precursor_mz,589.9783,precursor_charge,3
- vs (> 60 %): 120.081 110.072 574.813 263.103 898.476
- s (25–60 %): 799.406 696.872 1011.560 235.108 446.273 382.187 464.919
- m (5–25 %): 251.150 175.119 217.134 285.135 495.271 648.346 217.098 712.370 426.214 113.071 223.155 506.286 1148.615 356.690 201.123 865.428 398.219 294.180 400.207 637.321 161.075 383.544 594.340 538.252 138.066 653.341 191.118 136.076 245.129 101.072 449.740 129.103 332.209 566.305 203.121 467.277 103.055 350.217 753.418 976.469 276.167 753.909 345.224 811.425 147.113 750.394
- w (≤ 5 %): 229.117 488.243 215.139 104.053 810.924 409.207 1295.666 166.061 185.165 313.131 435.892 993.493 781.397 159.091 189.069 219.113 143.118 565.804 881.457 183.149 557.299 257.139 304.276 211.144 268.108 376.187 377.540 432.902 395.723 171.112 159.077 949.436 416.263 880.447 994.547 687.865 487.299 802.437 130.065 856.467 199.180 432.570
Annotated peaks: 175.119 = y1 +R, 276.167 = y2 +T, 446.273 = y4 +GL, 712.370 = y6 +HE, 356.690 = y6^2, 799.406 = y7 +S, 400.207 = y7^2, 898.476 = y8 +V, 449.740 = y8^2, 1011.560 = y9 +L, 506.286 = y9^2, 1148.615 = y10 +H, 574.813 = y10^2, 648.346 = y11^2 +F, 696.872 = y12^2 +P, 464.919 = y12^3, 753.418 = y13^2 +I, 810.924 = y14^2 +D, 263.103 = b2 +FD, 376.187 = b3 +I, 557.299 = y5-H2O, 781.397 = y7-H2O, 881.457 = y8-NH3, 565.804 = y10-H2O^2, 566.305 = y10-NH3^2, 687.865 = y12-H2O^2, 235.108 = a2, 143.118 = internal-GL-CO, 171.112 = internal-GL, 183.149 = internal-IP-CO, 201.123 = internal-DI-CO, 211.144 = internal-IP, 215.139 = internal-LT, 217.134 = internal-PF-CO, 223.155 = internal-HL-CO, 229.117 = internal-DI, 245.129 = internal-PF, 251.150 = internal-HL, 257.139 = internal-FH-CO, 285.135 = internal-FH, 350.217 = internal-HLV, 382.187 = internal-PFH, 398.219 = internal-FHL, 495.271 = internal-IPFH, 594.340 = internal-PFHLV, 110.072 = imm H, 120.081 = imm F, 811.425 = y14^2 iso1
Likeliest peptide: FDIPFHLVSHEGLTR
Confidence in the match: secure, 99%
Alternative assignments: none in contention
Modifications: none
Elemental formula: C82H122N22O22
Calculated mass: 1766.9104 Da
Precursor mass error: +1.5 ppm
Matched intensity: 79%
Backbone bonds with an ion: 12 of 14
Precursor neutral mass: 1766.913 Da

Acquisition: Enzymatic digestion was performed using trypsin. Acquired on Q Exactive.